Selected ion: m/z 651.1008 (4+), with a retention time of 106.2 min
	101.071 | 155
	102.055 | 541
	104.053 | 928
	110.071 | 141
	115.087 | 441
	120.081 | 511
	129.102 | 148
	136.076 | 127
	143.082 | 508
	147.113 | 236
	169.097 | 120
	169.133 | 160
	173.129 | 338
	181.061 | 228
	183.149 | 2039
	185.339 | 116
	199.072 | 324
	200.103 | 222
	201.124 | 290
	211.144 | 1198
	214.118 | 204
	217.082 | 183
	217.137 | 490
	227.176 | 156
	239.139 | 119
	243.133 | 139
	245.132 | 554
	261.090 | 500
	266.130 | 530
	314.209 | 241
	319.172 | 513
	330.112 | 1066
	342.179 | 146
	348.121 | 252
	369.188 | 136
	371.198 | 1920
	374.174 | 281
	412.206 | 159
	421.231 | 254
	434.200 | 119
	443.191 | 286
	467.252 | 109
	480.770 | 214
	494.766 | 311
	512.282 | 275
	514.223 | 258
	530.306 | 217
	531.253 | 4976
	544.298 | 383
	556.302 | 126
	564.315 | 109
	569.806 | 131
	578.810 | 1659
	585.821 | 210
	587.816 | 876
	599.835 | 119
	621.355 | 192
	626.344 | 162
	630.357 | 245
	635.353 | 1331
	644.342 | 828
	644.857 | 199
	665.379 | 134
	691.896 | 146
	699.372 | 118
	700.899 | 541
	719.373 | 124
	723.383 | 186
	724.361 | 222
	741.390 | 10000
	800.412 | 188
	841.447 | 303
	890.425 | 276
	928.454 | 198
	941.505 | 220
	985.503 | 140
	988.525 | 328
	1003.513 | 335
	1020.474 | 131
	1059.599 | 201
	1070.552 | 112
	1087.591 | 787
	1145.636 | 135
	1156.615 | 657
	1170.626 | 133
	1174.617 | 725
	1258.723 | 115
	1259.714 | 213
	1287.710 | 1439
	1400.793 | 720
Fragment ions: y3 (319.172), y4 (434.200), y5 (531.253), y5^2 (266.130), y6 (644.342), y7 (741.390), y7^2 (371.198), y9 (941.505), y10 (1070.552), b2 (143.082), b3 (214.118), b4 (342.179), b8 (841.447), b8^2 (421.231), b9 (988.525), b9^2 (494.766), b10 (1087.591), b10^2 (544.298), b11 (1174.617), b11^2 (587.816), b12 (1287.710), b13 (1400.793), b13^2 (700.899), y5-NH3 (514.223), y7-H2O (723.383), y7-NH3 (724.361), b11-H2O (1156.615), b11-H2O^2 (578.810), b12-H2O^2 (635.353), b13-H2O^2 (691.896), a2 (115.087), a10 (1059.599), a12 (1259.714), SI-CO internal (173.129), IP-CO internal (183.149), ES-H2O internal (199.072), AQ internal (200.103), SI internal (201.124), IP internal (211.144), ES internal (217.082), LM-CO internal (217.137), IL internal (227.176), LE internal (243.133), LM internal (245.132), ME internal (261.090), SIL internal (314.209), MES-H2O internal (330.112), MES internal (348.121), PDR internal (369.188), LME internal (374.174), immonium Q (101.071), immonium E (102.055), immonium M (104.053), immonium F (120.081)
Putative peptide: AAAQTLERFVSILMESIPLPDRGS 99%
Modified residues: none
Mass error: +4.2 ppm
Share of listed intensity explained: 87%
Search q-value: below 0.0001
Species: Mus musculus
Residues whose order the peaks leave open: T5-R8, S16-I17, R22-S24

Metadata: Material from Mus musculus was analysed. Sample details: strain: C57BL/10J; extract: SDS lysate, MED FASP LysC and trypsin digest. Cleaved with trypsin. Run on Q Exactive HF, fragmented with HCD.